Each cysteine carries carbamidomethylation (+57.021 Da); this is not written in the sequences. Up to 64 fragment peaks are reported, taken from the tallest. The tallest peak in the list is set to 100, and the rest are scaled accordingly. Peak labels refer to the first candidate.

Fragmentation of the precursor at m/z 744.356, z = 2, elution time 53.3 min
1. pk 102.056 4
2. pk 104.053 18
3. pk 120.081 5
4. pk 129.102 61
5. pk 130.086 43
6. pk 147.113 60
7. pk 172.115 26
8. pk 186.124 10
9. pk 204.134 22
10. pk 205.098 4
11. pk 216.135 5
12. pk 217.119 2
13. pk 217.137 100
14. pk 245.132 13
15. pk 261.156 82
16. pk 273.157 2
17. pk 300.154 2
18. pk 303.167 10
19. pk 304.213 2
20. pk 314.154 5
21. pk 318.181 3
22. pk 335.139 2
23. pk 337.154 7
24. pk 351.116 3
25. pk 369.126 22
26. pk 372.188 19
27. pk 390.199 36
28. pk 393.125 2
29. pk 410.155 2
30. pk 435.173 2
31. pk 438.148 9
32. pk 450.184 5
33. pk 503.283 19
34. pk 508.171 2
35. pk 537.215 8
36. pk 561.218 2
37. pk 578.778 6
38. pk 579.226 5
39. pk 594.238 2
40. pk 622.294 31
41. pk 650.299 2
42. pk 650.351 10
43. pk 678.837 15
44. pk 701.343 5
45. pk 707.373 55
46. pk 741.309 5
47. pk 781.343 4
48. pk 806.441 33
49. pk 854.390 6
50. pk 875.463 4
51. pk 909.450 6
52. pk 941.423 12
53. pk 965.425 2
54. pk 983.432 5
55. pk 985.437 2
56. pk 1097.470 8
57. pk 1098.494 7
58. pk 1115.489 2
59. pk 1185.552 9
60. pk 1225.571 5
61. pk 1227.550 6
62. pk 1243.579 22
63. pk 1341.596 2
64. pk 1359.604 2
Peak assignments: -
Putative peptide: unidentified
Measured neutral mass: 1486.697 Da

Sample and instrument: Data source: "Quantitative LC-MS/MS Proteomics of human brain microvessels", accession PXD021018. The sample was obtained from Homo sapiens. Proteolytic enzyme: trypsin. Tandem mass spectra were obtained on Q Exactive HF by means of HCD fragmentation.